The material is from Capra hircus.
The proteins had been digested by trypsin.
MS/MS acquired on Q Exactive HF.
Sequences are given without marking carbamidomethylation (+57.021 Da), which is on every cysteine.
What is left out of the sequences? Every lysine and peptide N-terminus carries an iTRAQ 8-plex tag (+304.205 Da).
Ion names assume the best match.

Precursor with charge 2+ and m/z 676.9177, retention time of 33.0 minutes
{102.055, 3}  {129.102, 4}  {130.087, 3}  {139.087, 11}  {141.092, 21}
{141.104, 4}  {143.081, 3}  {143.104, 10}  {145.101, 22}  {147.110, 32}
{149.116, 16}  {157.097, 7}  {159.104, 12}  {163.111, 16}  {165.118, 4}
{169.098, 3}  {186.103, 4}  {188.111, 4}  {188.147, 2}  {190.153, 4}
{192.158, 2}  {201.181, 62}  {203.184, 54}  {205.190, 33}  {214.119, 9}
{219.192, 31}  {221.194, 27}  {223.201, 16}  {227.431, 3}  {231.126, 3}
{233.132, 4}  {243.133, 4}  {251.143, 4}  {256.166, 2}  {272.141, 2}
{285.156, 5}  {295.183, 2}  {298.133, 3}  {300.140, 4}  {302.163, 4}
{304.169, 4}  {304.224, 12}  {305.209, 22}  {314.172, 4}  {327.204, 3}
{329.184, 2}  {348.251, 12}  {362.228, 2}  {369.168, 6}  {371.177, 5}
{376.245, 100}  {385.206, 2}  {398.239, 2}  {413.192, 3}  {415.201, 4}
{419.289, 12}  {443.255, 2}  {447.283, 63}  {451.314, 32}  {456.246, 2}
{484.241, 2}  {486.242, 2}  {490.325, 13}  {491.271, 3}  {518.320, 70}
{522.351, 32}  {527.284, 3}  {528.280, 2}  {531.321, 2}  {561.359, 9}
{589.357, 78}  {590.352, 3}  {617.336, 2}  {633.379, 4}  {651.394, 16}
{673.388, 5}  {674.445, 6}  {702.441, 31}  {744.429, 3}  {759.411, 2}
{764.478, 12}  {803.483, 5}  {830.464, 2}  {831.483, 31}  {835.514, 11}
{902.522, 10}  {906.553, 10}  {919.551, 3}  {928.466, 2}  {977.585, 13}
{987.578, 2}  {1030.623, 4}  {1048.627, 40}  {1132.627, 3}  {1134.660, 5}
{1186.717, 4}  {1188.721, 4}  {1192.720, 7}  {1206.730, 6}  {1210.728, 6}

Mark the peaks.
- immonium E, 102.055
- int(AA), 143.081
- int(AAA), 214.119
- int(LE), 243.133
- whole tag, 305.209
- int(ALE), 314.172
- a1, 348.251
- b1, 376.245
- int(AALE), 385.206
- a2, 419.289
- b2, 447.283
- y1, 451.314
- a3, 490.325
- b3, 518.320
- y2, 522.351
- a4, 561.359
- b4, 589.357
- y3-H2O, 633.379
- y3, 651.394
- a5, 674.445
- b5, 702.441
- y4, 764.478
- a6, 803.483
- b6, 831.483
- y5, 835.514
- b7, 902.522
- y6, 906.553
- y7, 977.585

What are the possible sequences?
AAAALEAK (secure, 99%)

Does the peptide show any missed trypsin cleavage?
Zero missed sites.

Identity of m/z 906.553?
m/z 906.553 is assigned as y6, that is, the last 6 residues (AALEAK), charge 1+.